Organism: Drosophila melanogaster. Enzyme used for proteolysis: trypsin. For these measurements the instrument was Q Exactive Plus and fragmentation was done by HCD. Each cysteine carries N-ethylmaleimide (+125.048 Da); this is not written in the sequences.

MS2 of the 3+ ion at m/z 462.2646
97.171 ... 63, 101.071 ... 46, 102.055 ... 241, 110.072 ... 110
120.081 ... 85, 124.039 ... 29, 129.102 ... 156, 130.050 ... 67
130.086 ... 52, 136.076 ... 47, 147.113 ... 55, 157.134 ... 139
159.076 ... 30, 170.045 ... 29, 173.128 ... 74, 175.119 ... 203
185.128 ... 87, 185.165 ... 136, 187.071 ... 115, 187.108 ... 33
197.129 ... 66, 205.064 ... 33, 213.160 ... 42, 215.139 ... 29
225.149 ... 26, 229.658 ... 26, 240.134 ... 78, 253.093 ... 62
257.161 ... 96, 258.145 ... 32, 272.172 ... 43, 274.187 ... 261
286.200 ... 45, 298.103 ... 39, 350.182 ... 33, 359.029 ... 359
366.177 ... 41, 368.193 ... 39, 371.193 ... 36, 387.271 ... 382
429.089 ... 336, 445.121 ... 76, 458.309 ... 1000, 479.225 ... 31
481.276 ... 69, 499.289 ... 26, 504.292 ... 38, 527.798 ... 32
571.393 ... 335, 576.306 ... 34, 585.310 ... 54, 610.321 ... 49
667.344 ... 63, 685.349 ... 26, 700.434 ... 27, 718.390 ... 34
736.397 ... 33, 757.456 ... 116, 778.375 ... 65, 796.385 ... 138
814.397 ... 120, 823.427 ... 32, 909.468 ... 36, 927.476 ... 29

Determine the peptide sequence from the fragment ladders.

Precursor (3+) at m/z 462.2646: neutral mass 1383.772 Da.

y series, C-terminal residue first, counted from water plus a proton (19.018):
y1 175.119: +156.101 = R
y2 274.187: +99.068 = V
y3 387.271: +113.084 = L/I
y4 458.309: +71.038 = A
y5 571.393: +113.084 = L/I
y6 700.434: +129.041 = E
y7 757.456: +57.022 = G
Spacing between the final y ion and MH+: 627.32 = an unassigned stretch

The b ions, taken from the N-terminus, build up from a proton (1.007):
b2 258.145: +257.138 = a gap (could be E + K, or R + T, in either order)
b4 499.289: +241.144 = a gap (could be L/I + Q, in either order)
b 685.349: +186.060 = a gap (could be W, or A + D, or E + G, in either order)
b 814.397: +129.048 = E
b 927.476: +113.079 = L/I

Joining the ladders at b 499.289 and y 757.456: 129.04 = E

So far the sequence reads [257.138][241.144]EGELALVR, with masses in place of the unread parts. Any L could be I.

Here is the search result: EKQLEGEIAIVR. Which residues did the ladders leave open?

- EK: calculated 257.138, observed 257.138
- QL: calculated 241.143, observed 241.144
Whole peptide: calculated 1383.772 Da, measured 1383.772.

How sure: 0.99
Fragment matches: 101.071 (imm. Q), 102.055 (a1), 157.134 (internal-IA-CO), 159.076 (internal-EG-CO), 175.119 (y1), 185.128 (internal-IA), 185.165 (internal-IV-CO), 187.071 (internal-EG), 213.160 (internal-IV), 229.658 (y4^2), 240.134 (b2-H2O), 257.161 (y2-NH3), 258.145 (b2), 274.187 (y2), 286.200 (y5^2), 368.193 (b3-H2O), 371.193 (internal-QLE), 387.271 (y3), 458.309 (y4), 481.276 (b4-H2O), 499.289 (b4), 571.393 (y5), 610.321 (b5-H2O), 667.344 (b6-H2O), 685.349 (b6), 700.434 (y6), 757.456 (y7), 796.385 (b7-H2O), 814.397 (b7), 909.468 (b8-H2O), 927.476 (b8)